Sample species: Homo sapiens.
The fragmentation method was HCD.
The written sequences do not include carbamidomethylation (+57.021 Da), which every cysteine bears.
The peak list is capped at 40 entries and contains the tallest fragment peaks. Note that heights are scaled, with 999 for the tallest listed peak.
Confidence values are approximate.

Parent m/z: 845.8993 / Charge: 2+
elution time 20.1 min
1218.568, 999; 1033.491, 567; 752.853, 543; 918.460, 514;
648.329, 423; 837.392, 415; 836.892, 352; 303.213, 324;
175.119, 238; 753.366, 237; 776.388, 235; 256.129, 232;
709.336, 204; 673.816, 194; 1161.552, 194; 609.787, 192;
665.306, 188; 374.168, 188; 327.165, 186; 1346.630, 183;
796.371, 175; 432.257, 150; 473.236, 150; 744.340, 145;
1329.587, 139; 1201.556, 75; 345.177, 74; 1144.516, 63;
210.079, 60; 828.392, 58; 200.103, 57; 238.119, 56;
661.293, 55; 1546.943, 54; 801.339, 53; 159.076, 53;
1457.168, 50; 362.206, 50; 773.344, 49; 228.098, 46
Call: VSSAQGQDAAQSEEKR (prob. 99%)
Modified residues: none | Formula: C66H111N23O29 | Intensity explained: 91% | From protein: Cornulin (CRNN, Q9UBG3) | Residues: 464-479 | Species: Homo sapiens
Interpreted peaks:
1218.568, 999 [y11+]; 1033.491, 567 [y9+]; 752.853, 543 [y14++]; 918.460, 514 [y8+];
648.329, 423 [y5+]; 837.392, 415 [prec-NH3++]; 836.892, 352 [prec-H2O++]; 303.213, 324 [y2+];
175.119, 238 [y1+]; 753.366, 237 [unknown]; 776.388, 235 [y6+]; 256.129, 232 [b3-H2O+];
709.336, 204 [y13++]; 673.816, 194 [y12++]; 1161.552, 194 [y10+]; 609.787, 192 [y11++];
665.306, 188 [y12-NH3++]; 374.168, 188 [internal-SSAQ]; 327.165, 186 [b4-H2O+]; 1346.630, 183 [y12+];
796.371, 175 [y15++]; 432.257, 150 [y3+]; 473.236, 150 [b5+]; 744.340, 145 [y14-NH3++];
1329.587, 139 [y12-NH3+]; 1201.556, 75 [y11-NH3+]; 345.177, 74 [b4+]; 1144.516, 63 [y10-NH3+];
210.079, 60 [unknown]; 828.392, 58 [unknown]; 200.103, 57 [internal-AQ]; 238.119, 56 [unknown];
661.293, 55 [unknown]; 1546.943, 54 [unknown]; 801.339, 53 [unknown]; 159.076, 53 [internal-SA];
1457.168, 50 [unknown]; 362.206, 50 [unknown]; 773.344, 49 [b8+]; 228.098, 46 [unknown]